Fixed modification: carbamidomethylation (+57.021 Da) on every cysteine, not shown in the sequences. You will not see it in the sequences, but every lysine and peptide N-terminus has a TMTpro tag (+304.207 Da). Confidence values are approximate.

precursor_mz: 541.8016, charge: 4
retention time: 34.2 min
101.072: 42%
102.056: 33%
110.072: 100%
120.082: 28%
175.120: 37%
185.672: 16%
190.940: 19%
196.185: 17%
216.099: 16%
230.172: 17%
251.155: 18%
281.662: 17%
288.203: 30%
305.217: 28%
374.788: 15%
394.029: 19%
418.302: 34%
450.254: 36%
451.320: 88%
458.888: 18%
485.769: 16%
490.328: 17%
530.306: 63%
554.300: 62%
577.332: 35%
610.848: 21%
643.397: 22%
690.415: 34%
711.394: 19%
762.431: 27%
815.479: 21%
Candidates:
#1 LQSEHAHLEATINQLR, 0.99
Mods: only the fixed ones; Molecular formula: C87[13C]7H155N27[15N]2O29; Monoisotopic mass: 2163.1721 Da; Error: +2.4 ppm; Intensity explained: 61%; Bonds covered: 11 of 15; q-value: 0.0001; Protein match: Early endosome antigen 1 (Eea1, Q8BL66); Protein's organism: Mus musculus; Observed mass: 2163.177 Da; Residues the ladder does not order: Q2-E4, A10-T11, N13-Q14
Interpreted peaks:
101.072: 42% imm Q
102.056: 33% imm E
110.072: 100% imm H
120.082: 28% none
175.120: 37% y1
185.672: 16% none
190.940: 19% none
196.185: 17% none
216.099: 16% int QS
230.172: 17% none
251.155: 18% none
281.662: 17% none
288.203: 30% y2
305.217: 28% cleaved tag
374.788: 15% none
394.029: 19% none
418.302: 34% b1
450.254: 36% b5(2+)
451.320: 88% none
458.888: 18% none
485.769: 16% b6(2+)
490.328: 17% none
530.306: 63% y4
554.300: 62% b7(2+)
577.332: 35% none
610.848: 21% b8(2+)
643.397: 22% y5
690.415: 34% none
711.394: 19% none
762.431: 27% b4
815.479: 21% y7

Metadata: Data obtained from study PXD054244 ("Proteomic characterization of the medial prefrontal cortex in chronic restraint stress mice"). Sample source (organism): Mus musculus. Recorded for this sample: material: medial prefrontal cortex. Peptides were produced with trypsin as the protease. The data come from Orbitrap Fusion Lumos.